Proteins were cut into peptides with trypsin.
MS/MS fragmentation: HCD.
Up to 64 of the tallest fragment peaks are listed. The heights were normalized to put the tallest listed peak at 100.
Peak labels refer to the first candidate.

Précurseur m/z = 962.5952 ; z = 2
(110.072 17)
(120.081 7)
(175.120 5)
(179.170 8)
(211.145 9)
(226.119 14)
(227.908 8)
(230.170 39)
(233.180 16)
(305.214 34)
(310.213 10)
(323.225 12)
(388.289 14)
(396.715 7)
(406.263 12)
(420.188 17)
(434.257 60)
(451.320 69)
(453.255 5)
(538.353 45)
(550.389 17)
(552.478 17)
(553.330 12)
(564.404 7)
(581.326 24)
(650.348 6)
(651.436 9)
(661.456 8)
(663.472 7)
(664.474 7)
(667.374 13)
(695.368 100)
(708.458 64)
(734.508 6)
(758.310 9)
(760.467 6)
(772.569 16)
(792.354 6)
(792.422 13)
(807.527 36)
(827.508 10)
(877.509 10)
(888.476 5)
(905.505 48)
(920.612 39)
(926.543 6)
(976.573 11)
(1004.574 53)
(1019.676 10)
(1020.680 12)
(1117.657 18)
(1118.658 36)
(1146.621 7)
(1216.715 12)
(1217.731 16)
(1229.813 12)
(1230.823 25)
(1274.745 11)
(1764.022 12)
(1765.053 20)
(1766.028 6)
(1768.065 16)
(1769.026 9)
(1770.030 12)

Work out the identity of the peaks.
y1 +K[+304.2071] 451.320 | y2 +S 538.353 | y3 +L 651.436 | y4 +G 708.458 | y5 +V 807.527 | y6 +I 920.612 | y7 +V 1019.676 | y9 +PL 1229.813 | b1 +[+304.2071]-E 434.257 | b2 +F 581.326 | b3 +N 695.368 | b4 +P 792.422 | b5 +L 905.505 | b6 +V 1004.574 | b7 +I 1117.657 | b5-NH3 888.476 | a1 406.263 | a2 553.330 | a3 667.374 | a5 877.509 | a6 976.573 | internal-PL 211.145 | internal-PLV 310.213 | imm F 120.081 | tag ion 305.214 | y7 M+1 1020.680

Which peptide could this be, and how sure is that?
[+304.2071]-EFNPLVIVGLSK[+304.2071]
Confidence: very strong, 99%

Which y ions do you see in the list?
y1, y2, y3, y4, y5, y6, y7 and y9.